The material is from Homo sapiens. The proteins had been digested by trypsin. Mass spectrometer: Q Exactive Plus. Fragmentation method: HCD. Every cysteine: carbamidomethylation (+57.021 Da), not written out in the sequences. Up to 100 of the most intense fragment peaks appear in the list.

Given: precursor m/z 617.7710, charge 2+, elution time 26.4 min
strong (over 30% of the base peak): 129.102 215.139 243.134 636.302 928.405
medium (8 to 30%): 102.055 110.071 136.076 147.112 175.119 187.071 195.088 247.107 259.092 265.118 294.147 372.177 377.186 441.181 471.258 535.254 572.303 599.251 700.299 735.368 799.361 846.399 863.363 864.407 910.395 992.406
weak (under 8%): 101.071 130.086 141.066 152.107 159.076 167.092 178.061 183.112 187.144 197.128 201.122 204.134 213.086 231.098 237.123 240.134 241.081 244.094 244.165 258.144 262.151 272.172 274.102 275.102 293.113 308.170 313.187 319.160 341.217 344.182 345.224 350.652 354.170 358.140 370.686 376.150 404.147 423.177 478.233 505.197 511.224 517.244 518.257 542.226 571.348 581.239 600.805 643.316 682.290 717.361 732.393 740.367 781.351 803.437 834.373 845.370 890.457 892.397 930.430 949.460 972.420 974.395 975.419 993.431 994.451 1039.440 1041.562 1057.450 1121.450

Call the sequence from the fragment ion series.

The precursor is at m/z 617.7710, its charge is 2+, and its neutral mass is 1233.527 Da.

y ladder from the C-terminus, baseline water + proton = 19.018:
y1 147.112: +128.094 = K
y2 294.147: +147.035 = M(+15.99)
y3 441.181: +147.034 = M(+15.99)
y4 542.226: +101.045 = T
y5 599.251: +57.025 = G
y6 700.299: +101.048 = T
y7 863.363: +163.064 = Y
y8 992.406: +129.043 = E
y9 1121.450: +129.044 = E
From the last y ion to the whole peptide (MH+): 113.08 = L/I

b series, read from the N-terminus, beginning at a proton (1.007):
b2 243.134: +242.127 = possibly E + L/I, or K + N (order not shown)
b3 372.177: +129.043 = E

Assigned peptide LEEYTGTM(ox)M(ox)K, theoretical mass 1233.526 Da. The masses do not tell L from I, so that choice is not read from the ladders.

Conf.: 99%
Assigned peaks: Imm-E (102.055), y1-H2O (129.102), y1-NH3 (130.086), Imm-Y (136.076), int TG-H2O (141.066), y1 (147.112), int TG (159.076), a2 (215.139), int EE-CO (231.098), int YT-CO (237.123), int EE-H2O (241.081), b2 (243.134), int YT-H2O (247.107), int EE (259.092), int YT (265.118), int EY-H2O (275.102), int EY (293.113), y2 (294.147), a3 (344.182), y6++ (350.652), b3-H2O (354.170), b3 (372.177), y3-CH4SO (377.186), y7-H2O++ (423.177), y3 (441.181), y4-CH4SO (478.233), y5-CH4SO (535.254), y4 (542.226), y5-H2O (581.239), y5 (599.251), y6-CH4SO (636.302), y6-H2O (682.290), y6 (700.299), y7-CH4SO (799.361), y7 (863.363), y8-CH4SO (928.405), y8-H2O (974.395), y8 (992.406), y9-CH4SO (1057.450), y9 (1121.450)